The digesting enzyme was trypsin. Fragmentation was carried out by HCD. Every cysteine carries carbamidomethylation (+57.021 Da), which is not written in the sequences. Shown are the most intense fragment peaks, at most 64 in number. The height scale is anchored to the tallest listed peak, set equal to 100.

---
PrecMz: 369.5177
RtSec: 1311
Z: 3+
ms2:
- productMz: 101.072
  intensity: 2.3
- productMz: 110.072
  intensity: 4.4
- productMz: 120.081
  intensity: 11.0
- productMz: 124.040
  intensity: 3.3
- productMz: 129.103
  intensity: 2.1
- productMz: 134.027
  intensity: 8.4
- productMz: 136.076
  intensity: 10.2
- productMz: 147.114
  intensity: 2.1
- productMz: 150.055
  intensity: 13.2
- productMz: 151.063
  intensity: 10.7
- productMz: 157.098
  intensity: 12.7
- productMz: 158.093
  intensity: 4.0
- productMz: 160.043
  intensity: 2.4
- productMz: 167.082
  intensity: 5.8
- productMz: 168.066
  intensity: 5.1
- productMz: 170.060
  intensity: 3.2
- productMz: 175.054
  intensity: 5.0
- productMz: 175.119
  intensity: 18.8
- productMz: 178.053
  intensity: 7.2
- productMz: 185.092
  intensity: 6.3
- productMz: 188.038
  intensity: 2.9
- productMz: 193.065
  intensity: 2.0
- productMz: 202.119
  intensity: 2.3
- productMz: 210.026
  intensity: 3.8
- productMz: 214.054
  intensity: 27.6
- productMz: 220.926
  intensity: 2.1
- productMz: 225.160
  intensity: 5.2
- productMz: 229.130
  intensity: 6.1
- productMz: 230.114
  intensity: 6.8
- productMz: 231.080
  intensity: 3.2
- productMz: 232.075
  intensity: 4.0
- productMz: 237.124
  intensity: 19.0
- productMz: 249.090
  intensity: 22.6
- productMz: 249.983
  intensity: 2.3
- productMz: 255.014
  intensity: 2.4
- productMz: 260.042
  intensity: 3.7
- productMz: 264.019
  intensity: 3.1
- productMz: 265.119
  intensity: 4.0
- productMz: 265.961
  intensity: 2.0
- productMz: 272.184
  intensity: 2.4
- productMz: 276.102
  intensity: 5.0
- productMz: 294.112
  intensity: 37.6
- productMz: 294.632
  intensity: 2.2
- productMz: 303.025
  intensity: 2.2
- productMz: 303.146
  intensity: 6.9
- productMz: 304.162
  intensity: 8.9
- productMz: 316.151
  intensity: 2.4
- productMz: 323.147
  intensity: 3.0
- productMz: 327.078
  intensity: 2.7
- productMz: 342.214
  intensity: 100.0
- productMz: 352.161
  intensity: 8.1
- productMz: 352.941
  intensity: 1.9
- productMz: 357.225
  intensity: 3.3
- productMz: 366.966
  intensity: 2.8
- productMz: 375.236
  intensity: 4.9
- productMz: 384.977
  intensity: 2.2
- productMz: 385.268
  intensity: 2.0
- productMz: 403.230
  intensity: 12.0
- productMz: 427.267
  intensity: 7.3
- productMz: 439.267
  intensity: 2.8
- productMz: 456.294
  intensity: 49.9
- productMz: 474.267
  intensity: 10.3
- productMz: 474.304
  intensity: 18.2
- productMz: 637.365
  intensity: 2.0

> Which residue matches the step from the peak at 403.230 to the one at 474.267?
The spacing of 71.037 matches alanine (A), whose residue mass is 71.037.

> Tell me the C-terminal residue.
R, arginine.

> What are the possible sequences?
#1 GQHFYAVER	99%

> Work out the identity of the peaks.
101.072: imm Q; 110.072: imm H; 120.081: imm F; 136.076: imm Y; 158.093: a2; 175.119: y1; 202.119: y3++; 304.162: y2; 323.147: b3; 403.230: y3; 474.267: y4

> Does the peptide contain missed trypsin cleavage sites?
No missed cleavages.

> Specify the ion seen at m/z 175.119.
m/z 175.119 is labelled y1, which refers to the last residue (R), charge 1+.

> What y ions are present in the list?
y1, y2, y3 and y4.